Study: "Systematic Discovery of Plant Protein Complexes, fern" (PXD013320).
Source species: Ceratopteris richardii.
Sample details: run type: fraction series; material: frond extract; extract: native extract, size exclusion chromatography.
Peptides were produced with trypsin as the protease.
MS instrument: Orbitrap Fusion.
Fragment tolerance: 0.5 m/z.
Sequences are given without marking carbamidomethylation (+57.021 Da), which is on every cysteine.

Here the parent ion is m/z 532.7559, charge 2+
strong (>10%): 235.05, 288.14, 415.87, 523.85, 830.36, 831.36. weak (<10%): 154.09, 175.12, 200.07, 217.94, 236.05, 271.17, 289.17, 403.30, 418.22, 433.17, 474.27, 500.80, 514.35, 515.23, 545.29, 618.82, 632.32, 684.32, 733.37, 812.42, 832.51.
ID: SM[Oxidation]PTSAALDR, 0.98
Monoisotopic mass: 1063.4968 Da; Matched intensity: 75%; Backbone bonds with an ion: 4 of 9; Protein: phosphoglucomutase (alpha-D-glucose-1,6-bisphosphate-dependent) (KP509_23G070000, A0A8T2S3I0); Organism: Ceratopteris richardii; Precursor neutral mass: 1063.497 Da; Order taken from the database: S1-M2, P3-T4, S5-A6, A7-D9
Peaks accounted for: 175.12 = y1; 217.94 = b2-NH3; 235.05 = b2; 415.87 = y8^2; 433.17 = b4; 474.27 = y4; 523.85 = precursor-H2O^2; 632.32 = y6; 812.42 = y8-H2O; 830.36 = y8; 831.36 = y8 isotope